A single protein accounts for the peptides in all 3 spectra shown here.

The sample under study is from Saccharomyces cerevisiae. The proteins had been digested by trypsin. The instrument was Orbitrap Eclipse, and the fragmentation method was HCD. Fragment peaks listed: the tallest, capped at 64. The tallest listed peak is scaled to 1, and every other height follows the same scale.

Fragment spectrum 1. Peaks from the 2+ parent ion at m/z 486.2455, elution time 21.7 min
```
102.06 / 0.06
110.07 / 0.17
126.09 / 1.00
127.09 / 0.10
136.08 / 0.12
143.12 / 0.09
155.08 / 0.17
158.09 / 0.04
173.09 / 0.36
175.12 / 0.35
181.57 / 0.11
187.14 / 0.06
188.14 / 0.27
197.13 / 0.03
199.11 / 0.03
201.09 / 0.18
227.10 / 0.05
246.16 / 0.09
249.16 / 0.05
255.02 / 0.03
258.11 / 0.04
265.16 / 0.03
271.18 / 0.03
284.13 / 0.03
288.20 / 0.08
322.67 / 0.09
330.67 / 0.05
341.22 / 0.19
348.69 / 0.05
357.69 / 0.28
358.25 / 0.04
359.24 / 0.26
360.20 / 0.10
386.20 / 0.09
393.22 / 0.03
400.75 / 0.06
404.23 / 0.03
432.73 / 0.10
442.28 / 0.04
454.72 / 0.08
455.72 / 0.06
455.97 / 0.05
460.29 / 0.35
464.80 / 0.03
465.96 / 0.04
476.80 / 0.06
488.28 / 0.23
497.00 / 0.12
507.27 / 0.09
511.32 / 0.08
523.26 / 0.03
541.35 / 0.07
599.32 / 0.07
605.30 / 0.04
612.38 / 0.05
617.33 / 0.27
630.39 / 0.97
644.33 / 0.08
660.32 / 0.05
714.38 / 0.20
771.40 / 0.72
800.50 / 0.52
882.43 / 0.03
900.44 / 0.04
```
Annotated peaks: 175.12: y1 +R | 246.16: y2 +A | 359.24: y3 +L | 488.28: y4 +E | 617.33: y5 +E | 714.38: y6 +P | 357.69: y6^2 | 771.40: y7 +G | 386.20: y7^2 | 900.44: y8 +E | 201.09: b2 +AE | 258.11: b3 +G | 158.09: y1-NH3 | 599.32: y5-H2O | 348.69: y6-H2O^2 | 882.43: y8-H2O | 173.09: a2 | 284.13: int. EGP | 102.06: immonium E
Possible peptides:
1. AEGPEELAR	0.99

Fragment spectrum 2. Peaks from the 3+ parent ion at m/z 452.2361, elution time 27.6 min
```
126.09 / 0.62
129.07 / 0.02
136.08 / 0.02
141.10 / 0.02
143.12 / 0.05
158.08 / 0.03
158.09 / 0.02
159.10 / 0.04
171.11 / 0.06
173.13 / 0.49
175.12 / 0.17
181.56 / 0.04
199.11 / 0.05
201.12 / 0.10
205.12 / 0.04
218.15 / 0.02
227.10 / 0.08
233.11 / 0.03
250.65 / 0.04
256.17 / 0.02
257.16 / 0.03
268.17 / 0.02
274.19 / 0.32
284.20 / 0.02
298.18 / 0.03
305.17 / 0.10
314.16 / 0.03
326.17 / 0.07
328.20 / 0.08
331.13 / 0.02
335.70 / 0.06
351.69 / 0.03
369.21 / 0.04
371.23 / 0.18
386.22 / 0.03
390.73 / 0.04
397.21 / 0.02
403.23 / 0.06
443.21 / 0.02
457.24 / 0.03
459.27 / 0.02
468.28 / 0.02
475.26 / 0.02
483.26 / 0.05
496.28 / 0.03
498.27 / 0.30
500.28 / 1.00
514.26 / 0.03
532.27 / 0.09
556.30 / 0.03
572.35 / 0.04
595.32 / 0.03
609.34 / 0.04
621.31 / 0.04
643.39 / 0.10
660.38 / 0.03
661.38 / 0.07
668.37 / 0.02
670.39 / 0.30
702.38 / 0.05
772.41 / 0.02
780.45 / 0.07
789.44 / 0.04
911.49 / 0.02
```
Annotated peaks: 175.12: y1 +R | 459.27: y3 +K(ac)N | 572.35: y4 +L | 643.39: y5 +A | 780.45: y6 +H | 390.73: y6^2 | 911.49: y7 +M | 621.31: y10^2 +SNE | 201.12: b2 +LS | 158.09: y1-NH3 | 173.13: a2 | 126.09: immonium K(ac)-NH3 | 143.12: immonium K(ac)
Possible peptides:
1. LSNEMHALK(ac)NR	0.99

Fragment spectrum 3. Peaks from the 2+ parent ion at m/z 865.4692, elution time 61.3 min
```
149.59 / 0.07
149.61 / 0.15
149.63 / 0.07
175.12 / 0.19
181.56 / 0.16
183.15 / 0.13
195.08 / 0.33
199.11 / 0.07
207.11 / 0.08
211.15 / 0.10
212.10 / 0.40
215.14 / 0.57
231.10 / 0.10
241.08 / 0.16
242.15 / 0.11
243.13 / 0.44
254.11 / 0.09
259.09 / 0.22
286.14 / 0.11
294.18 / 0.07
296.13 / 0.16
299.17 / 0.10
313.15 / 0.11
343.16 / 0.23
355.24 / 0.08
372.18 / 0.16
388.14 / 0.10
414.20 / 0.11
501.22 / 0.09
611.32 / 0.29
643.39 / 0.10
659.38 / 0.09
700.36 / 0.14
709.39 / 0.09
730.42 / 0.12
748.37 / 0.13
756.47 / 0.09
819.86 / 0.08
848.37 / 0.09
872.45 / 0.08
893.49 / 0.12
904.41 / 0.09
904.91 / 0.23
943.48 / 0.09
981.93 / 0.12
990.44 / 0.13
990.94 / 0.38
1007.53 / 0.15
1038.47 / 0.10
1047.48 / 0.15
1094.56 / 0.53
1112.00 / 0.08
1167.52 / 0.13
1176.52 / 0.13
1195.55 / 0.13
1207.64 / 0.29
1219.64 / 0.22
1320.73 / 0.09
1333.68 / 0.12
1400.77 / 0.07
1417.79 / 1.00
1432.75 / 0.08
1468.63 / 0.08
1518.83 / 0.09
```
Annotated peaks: 175.12: y1 +R | 659.38: y5 | 730.42: y6 +A | 893.49: y7 +Y | 1007.53: y8 +N | 1094.56: y9 +S | 1207.64: y10 +L | 1320.73: y11 +L | 1417.79: y12 +P | 709.39: y12^2 | 1518.83: y13 +T | 212.10: b2 +NP | 313.15: b3 +T | 1400.77: y12-NH3 | 195.08: b2-NH3 | 296.13: b3-NH3
Possible peptides:
1. NPTPLLSNYASK(ac)INR	0.99

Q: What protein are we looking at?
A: Mediator of RNA polymerase II transcription subunit 14 (RGR1, P19263).

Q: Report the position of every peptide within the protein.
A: LSNEMHALKNR (17-27), NPTPLLSNYASKINR (528-542), AEGPEELAR (543-551).

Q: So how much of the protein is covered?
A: The protein has 1082 residues and they cover 35 of them (3%).